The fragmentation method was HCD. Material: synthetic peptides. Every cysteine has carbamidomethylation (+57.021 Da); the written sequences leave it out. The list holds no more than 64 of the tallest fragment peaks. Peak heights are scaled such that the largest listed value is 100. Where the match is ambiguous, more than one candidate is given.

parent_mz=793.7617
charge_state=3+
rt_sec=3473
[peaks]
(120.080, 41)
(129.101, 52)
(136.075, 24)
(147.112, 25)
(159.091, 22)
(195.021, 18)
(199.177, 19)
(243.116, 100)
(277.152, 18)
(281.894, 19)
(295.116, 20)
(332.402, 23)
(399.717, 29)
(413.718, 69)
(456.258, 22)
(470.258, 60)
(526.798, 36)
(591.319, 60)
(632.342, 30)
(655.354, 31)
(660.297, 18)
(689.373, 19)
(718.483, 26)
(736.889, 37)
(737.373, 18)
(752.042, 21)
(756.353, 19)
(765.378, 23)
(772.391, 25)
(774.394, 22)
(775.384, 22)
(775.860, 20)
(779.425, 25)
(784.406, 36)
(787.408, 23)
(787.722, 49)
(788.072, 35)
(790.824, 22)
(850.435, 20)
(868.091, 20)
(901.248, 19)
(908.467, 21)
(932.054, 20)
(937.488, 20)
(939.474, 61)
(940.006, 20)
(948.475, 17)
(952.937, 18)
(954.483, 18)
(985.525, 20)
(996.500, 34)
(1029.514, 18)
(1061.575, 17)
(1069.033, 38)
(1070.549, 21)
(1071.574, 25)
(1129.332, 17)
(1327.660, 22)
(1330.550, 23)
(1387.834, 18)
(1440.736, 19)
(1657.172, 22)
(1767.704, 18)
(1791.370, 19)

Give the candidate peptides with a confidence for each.
RYQALGHLLEQYIYELLEK, probability 99%

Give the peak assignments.
- y(1)-H2O, 129.101
- imm(Y), 136.075
- y(1), 147.112
- b(7)^2, 413.718
- b(8)^2, 470.258
- b(9)^2, 526.798
- b(10)^2, 591.319
- b(5), 632.342
- b(11)^2, 655.354
- b(6), 689.373
- b(12)^2, 736.889
- b(13)-H2O^2, 784.406
- p-NH3^3, 788.072
- b(15)^2, 939.474
- y(8), 1070.549
- y(10), 1327.660
- y(11), 1440.736

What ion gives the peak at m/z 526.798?
The peak at m/z 526.798 is the ion b(9)^2, which here means the first 9 residues (RYQALGHLL), charge 2+.

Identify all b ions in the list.
b5, b6, b7, b8, b9, b10, b11, b12 and b15.

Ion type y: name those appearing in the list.
y1, y8, y10 and y11.